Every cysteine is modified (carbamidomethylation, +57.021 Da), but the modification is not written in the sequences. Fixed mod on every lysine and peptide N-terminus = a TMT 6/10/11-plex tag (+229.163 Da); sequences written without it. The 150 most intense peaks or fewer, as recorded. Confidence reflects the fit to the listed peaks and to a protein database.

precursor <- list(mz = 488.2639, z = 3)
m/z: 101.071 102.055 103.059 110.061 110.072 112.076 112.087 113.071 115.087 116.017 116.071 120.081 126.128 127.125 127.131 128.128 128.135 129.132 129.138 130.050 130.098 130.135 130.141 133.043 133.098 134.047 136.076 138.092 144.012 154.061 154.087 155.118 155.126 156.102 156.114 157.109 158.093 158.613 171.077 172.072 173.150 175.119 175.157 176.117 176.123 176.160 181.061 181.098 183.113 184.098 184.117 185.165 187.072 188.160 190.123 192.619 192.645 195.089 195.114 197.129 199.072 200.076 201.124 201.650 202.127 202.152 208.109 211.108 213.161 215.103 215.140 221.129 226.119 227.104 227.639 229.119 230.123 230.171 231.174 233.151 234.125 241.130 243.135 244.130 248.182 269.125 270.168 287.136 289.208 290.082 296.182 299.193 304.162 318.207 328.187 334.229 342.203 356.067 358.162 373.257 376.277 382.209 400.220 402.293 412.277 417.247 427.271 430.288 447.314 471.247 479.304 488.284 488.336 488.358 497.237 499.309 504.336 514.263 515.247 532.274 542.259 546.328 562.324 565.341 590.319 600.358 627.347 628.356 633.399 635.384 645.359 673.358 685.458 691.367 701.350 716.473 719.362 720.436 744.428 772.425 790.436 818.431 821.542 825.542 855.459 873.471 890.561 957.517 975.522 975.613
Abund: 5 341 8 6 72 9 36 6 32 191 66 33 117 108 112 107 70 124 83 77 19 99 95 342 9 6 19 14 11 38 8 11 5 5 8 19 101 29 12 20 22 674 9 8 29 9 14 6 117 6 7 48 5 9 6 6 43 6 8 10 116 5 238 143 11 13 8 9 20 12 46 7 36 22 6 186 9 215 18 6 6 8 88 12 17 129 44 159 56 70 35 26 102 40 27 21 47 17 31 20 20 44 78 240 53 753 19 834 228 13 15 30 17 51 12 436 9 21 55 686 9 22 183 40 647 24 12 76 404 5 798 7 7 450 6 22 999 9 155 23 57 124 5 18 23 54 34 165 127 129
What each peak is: 175.119 y1; 304.162 y2; 417.247 y3; 532.274 y4; 645.359 y5; 744.428 y6; 873.471 y7; 430.288 b2; 590.319 b3; 719.362 b4; 818.431 b5; 157.109 y1-H2O; 158.093 y1-NH3; 287.136 y2-NH3; 400.220 y3-NH3; 514.263 y4-H2O; 515.247 y4-NH3; 627.347 y5-H2O; 855.459 y7-H2O; 412.277 b2-H2O; 701.350 b4-H2O; 289.208 a1; 402.293 a2; 562.324 a3; 691.367 a4; 790.436 a5; 185.165 internal VL-CO; 201.124 internal EV-CO; 211.108 internal EV-H2O; 213.161 internal VL; 215.140 internal LE-CO; 229.119 internal EV; 243.135 internal LE; 290.082 internal CE; 328.187 internal VLD; 342.203 internal EVL; 358.162 internal DLE; 471.247 internal LDLE; 102.055 immonium E; 112.087 immonium R-NH3; 133.043 immonium C(cam); 230.171 tag ion; 126.128 reporter; 127.125 reporter; 127.131 reporter; 128.128 reporter; 128.135 reporter; 129.132 reporter; 129.138 reporter; 130.135 reporter; 130.141 reporter; 103.059 immonium E M+1; 134.047 immonium C(cam) M+1; 176.123 y1 M+1; 202.127 internal EV-CO M+1; 230.123 internal EV M+1; 231.174 tag ion M+1
Best candidate: SICEVLDLER
Est. probability: 0.99
Lower-ranked matches: nothing close
PTMs: only the fixed ones
Calculated monoisotopic mass: 1461.7700 Da
Precursor mass error: -0.1 ppm
Matched intensity: 73%
Backbone bonds with an ion: 8 of 9
Source protein: Protein DEK (DEK, P35659)

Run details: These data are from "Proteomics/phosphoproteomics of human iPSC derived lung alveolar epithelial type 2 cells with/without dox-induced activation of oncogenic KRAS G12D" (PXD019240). Organism of origin: Homo sapiens. Recorded for this sample: strain: iPSC line with NKX2-1 GFP and SFTPC tdTomato reporters; material: iPSC-derived alveolar epithelial type 2 cells; genotype: doxycycline-inducible KRAS G12D in AAVS1; extract: whole proteome; tmt mix: doxycycline vs vehicle. Proteins were proteolysed with trypsin. For these measurements the instrument was Q Exactive HF-X. Fragment peaks have been charge-reduced to 1+ wherever their charge could be determined.